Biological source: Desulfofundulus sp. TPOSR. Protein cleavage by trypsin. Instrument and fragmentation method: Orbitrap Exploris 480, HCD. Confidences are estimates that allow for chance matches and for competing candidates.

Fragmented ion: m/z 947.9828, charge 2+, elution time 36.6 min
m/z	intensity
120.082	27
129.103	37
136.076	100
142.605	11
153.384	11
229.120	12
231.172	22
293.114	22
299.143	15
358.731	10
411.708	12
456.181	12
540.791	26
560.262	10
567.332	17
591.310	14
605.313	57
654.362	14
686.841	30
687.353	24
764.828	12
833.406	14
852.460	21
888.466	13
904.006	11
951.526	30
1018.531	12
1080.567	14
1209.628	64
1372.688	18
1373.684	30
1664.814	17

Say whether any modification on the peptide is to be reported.
None.

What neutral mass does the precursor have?
The calculation (m/z − 1.00728) × 2 returns 1893.951 Da.

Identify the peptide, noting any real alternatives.
- RPEIASPTVEEYYEVL, probability 0.99

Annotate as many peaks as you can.
y2 (231.172), b5 (567.332), b6 (654.362), b8 (852.460), b9 (951.526), b10 (1080.567), b10 2+ (540.791), b11 (1209.628), b11 2+ (605.313), b12 (1372.688), b12 2+ (686.841), b14 (1664.814), int VE (229.120), int EY (293.114), int EYY (456.181), immonium Y (136.076), b12 iso1 (1373.684)